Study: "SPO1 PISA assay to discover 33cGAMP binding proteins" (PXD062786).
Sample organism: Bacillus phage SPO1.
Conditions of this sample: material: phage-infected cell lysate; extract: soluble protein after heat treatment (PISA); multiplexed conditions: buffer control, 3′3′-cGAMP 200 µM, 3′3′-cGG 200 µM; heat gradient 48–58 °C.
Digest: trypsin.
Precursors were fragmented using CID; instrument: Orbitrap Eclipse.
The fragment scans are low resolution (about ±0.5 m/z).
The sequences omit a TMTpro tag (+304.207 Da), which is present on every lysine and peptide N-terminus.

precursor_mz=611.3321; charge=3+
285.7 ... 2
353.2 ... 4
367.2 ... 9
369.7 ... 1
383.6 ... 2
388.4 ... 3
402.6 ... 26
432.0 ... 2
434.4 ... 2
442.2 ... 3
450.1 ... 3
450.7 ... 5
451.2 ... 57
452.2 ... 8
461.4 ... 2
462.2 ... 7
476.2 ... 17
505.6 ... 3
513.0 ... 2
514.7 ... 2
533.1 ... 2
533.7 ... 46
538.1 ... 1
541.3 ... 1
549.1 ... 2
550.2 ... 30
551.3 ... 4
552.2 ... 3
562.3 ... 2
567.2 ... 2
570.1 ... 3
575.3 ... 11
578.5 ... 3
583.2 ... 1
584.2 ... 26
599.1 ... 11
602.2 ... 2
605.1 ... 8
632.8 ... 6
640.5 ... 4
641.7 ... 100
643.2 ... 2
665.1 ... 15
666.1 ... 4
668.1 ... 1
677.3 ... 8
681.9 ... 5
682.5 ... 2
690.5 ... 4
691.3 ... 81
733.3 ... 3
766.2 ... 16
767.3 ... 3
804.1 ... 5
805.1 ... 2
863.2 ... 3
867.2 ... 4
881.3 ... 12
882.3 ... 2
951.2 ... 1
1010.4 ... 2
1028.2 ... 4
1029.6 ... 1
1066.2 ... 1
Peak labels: 367.2 = b4++ | 402.6 = b5++ | 442.2 = b1+ | 451.2 = y1+ | 452.2 = y1+ isotope | 476.2 = b6++ | 514.7 = y6++ | 533.7 = b7++ | 550.2 = y2+ | 551.3 = y2+ isotope | 570.1 = b3+ | 575.3 = b8-H2O++ | 584.2 = b8++ | 641.7 = b9++ | 665.1 = y3+ | 666.1 = y3+ isotope | 691.3 = b10++ | 733.3 = b4+ | 766.2 = y4+ | 767.3 = y4+ isotope | 881.3 = y5+ | 882.3 = y5+ isotope | 1028.2 = y6+
Candidates, best first: {"HAGYAFDTDVK": "99%"}
Chemical formula: C71[13C]14H128N16[15N]4O24 | Theoretical neutral mass: 1830.9761 Da | Mass error: -0.9 ppm | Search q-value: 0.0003